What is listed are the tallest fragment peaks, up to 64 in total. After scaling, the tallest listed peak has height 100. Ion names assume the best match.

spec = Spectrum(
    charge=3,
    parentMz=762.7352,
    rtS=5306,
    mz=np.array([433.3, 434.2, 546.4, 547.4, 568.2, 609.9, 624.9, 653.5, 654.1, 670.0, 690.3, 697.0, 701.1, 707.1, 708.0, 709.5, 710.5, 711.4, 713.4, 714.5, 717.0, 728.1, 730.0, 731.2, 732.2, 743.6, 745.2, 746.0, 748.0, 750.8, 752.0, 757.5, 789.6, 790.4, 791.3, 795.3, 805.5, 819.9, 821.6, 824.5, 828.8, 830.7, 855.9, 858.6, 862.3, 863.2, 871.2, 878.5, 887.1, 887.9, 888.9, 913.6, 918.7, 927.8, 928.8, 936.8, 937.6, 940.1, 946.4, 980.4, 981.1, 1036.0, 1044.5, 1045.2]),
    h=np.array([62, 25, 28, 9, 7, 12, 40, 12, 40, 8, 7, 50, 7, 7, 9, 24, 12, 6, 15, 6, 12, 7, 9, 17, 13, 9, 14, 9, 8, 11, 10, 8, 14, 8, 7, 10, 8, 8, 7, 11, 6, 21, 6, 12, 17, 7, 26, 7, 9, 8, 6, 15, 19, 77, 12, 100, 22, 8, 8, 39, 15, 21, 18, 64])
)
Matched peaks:
y2 +GK[+229.1629]	433.3
y3 +L	546.4
y4 +Y	709.5
y5 +D	824.5
y8^2 +K[+229.1629]DE	713.4
y10^2 +FS	830.7
y12^2 +PD	936.8
y12^3	624.9
y13^2 +S	980.4
y13^3	654.1
y14^2 +E	1044.5
y14^3	697.0
y15^3 +V	730.0
b9^2	609.9
b12^2 +DED	789.6
b13^2 +Y	871.2
b14^2 +L	927.8
y2 isotope	434.2
y3 isotope	547.4
y4 isotope	710.5
Candidate sequences:
1. VVESPDFSK[+229.1629]DEDYLGK[+229.1629], probability 99%
Modified residues: a TMT 6/10/11-plex tag on K9 and a TMT 6/10/11-plex tag on K16
Elemental formula: C97[13C]8H162N20[15N]2O34
Calculated mass: 2285.1833 Da
Matched intensity: 56%
From protein: SEC23-interacting protein (SEC23IP, Q9Y6Y8)
Location: 923-938
Order taken from the database: P5-D6, F7-S8, D10-E11, G15-K16

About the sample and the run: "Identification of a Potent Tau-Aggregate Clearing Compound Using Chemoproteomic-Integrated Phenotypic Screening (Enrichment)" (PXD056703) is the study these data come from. Sample organism: Homo sapiens. Recorded for this sample: strain: SH-SY5Y; material: cell lysate; extract: streptavidin enrichment of probe-labelled proteins. The protease here was trypsin. Mass spectrometer Orbitrap Fusion Lumos, fragmentation CID. The fragment scans are low resolution (about ±0.5 m/z).